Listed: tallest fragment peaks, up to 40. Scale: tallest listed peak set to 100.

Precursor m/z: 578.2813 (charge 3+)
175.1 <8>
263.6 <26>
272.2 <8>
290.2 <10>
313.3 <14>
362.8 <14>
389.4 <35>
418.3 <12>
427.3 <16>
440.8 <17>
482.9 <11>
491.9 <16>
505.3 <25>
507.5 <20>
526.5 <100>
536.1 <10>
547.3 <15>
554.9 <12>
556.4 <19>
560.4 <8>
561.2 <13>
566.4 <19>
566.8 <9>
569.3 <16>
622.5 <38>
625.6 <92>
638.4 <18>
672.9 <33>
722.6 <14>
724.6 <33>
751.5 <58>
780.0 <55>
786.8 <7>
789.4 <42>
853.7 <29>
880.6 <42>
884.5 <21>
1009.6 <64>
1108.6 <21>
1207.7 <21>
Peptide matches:
- [TMTpro]-SDDEEEVVHVDR (prob. 99%)
Cleavages seen: 10 of 11 | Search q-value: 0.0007 | Taxon: Mus musculus | Precursor neutral mass: 1731.822 Da | Residues the ladder does not order: S1-D2
Marked peaks:
* 290.2 = y2
* 389.4 = y3
* 526.5 = y4
* 625.6 = y5
* 313.3 = y5++
* 724.6 = y6
* 362.8 = y6++
* 853.7 = y7
* 427.3 = y7++
* 491.9 = y8++
* 556.4 = y9++
* 507.5 = b2
* 622.5 = b3
* 751.5 = b4
* 880.6 = b5
* 1009.6 = b6
* 505.3 = b6++
* 1108.6 = b7
* 554.9 = b7++
* 1207.7 = b8
* 672.9 = b9++
* 722.6 = b10++
* 780.0 = b11++
* 482.9 = y8-H2O++

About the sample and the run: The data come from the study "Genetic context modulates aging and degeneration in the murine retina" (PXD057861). Material from Mus musculus was analysed. The digesting enzyme was trypsin. Instrument: Orbitrap Eclipse, CID. Low-resolution MS/MS; allow 0.5 m/z on fragment masses.